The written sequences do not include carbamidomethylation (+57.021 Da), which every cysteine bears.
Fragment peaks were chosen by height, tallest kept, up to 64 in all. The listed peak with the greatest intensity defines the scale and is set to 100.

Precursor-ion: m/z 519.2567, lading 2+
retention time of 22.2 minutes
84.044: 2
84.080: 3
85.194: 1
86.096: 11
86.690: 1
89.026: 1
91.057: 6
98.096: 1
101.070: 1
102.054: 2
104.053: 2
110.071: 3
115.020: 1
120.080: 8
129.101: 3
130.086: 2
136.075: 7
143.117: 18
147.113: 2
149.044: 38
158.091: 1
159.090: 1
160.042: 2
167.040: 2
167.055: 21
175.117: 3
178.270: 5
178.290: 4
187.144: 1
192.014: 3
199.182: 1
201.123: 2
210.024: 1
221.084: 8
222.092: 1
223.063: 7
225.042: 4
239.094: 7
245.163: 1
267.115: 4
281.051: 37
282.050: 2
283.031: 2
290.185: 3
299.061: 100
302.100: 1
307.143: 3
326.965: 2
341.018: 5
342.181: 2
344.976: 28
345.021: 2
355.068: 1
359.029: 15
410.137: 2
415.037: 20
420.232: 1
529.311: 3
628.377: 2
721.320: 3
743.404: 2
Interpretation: MYDVGLPSR
Chance of being right: 50%
Measured neutral mass: 1036.499 Da
Ion assignments: 86.096 [imm L/I] | 136.075 [imm Y] | 267.115 [a2] | 175.117 [y1] | 529.311 [y5] | 743.404 [y7] | 628.377 [y6] | 410.137 [b3] | 104.053 [imm M] | 342.181 [y3-NH3] | 158.091 [y1-NH3]

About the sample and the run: The sample was taken from Homo sapiens. Recorded for this sample: material: conditioned medium; strain: leader subpopulation. Digestion protease: trypsin. The instrument in this experiment was Thermo Orbitrap Fusion Lumos Tribrid; ions were fragmented by HCD.